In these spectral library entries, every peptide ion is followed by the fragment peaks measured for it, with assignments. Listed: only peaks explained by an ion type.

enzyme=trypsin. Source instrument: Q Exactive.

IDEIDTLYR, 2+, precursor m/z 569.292
* 102.055: 117 <imm E>
* 112.087: 43 <imm R-17>
* 136.075: 605 <imm Y>
* 158.092: 102 <y1-17>
* 175.119: 442 <y1>
* 187.143: 44 <int. TL-28>
* 189.086: 27 <int. DT-28>
* 197.128: 113 <int. TL-18>
* 201.123: 378 <a2>
* 215.139: 194 <int. TL>
* 217.081: 124 <int. DT>
* 225.122: 33 <int. EI-18>
* 229.118: 565 <b2>
* 243.132: 31 <int. EI>
* 245.077: 205 <int. DE>
* 249.160: 146 <int. LY-28>
* 277.154: 42 <int. LY>
* 321.155: 190 <y2-17>
* 330.165: 159 <a3>
* 338.180: 103 <y2>
* 340.149: 34 <b3-18>
* 358.160: 189 <b3>
* 434.242: 45 <y3-17>
* 451.266: 85 <y3>
* 552.313: 754 <y4>
* 649.331: 33 <y5-18>
* 667.340: 676 <y5>
* 891.456: 45 <y7-18>
* 909.460: 595 <y7>
* 1024.494: 999 <y8>
Confidence: almost certain